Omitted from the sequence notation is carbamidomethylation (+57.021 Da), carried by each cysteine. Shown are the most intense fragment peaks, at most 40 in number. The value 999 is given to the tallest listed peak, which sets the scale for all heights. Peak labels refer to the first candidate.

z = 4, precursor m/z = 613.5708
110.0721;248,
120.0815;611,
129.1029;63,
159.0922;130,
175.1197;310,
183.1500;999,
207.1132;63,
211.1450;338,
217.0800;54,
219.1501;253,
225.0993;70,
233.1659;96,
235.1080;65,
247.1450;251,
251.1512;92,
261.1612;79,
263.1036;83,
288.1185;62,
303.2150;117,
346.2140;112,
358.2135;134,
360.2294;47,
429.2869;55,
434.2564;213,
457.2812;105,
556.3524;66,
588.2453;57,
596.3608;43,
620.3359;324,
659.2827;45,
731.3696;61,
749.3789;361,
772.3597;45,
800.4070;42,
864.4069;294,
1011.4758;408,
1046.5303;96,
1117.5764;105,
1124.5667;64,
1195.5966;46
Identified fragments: 175.1197 y1, 303.2150 y2, 434.2564 y3, 620.3359 y4, 749.3789 y5, 864.4069 y6, 1011.4758 y7, 1124.5667 y8, 1195.5966 y9, 211.1450 b2, 358.2135 b3, 457.2812 b4, 556.3524 b5, 731.3696 y5-H2O, 183.1500 a2, 429.2869 a4, 207.1132 internal SF-CO, 219.1501 internal FV-CO, 225.0993 internal HS, 233.1659 internal IF-CO, 235.1080 internal SF, 247.1450 internal FV, 251.1512 internal LH, 261.1612 internal IF, 263.1036 internal FD, 288.1185 internal TDA, 346.2140 internal FVV, 360.2294 internal IFV, 110.0721 Imm-H, 120.0815 Imm-F, 159.0922 Imm-W
Putative IDs:
  PIFVVLHSFTDAIFDEWMKR (confidence 99%)
PTMs: none
Elemental formula: C117H171N27O29S
Matched intensity: 92%
Cleavages seen: 13 of 19
Neutral mass: 2450.254 Da
Order taken from the database: P1-I2, L6-D11

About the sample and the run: The origin of the sample is Homo sapiens. How were the ions fragmented? By HCD.